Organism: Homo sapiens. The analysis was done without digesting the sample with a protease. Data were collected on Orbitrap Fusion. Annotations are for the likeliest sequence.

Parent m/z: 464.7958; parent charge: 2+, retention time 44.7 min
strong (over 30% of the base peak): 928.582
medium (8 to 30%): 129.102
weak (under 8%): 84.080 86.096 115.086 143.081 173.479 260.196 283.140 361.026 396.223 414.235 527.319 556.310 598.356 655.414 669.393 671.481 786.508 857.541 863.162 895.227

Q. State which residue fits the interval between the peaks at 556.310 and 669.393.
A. The match is leucine or isoleucine (L/I): gap 113.083, residue mass 113.084.

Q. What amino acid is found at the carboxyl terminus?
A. Leucine or isoleucine, L/I.

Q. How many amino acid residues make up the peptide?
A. 9 residues long.

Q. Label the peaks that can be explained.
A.
ion	m/z
p	928.582
y7	786.508
a2	115.086
Imm-K-NH3	84.080
Imm-L/I	86.096
b2	143.081
y8	857.541
b7	669.393
y6	671.481
y2	260.196
b6	556.310

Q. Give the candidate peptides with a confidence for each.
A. AADGKLLKL (99%)

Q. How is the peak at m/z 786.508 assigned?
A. m/z 786.508 is identified as y7, representing the last 7 residues (DGKLLKL), charge 1+.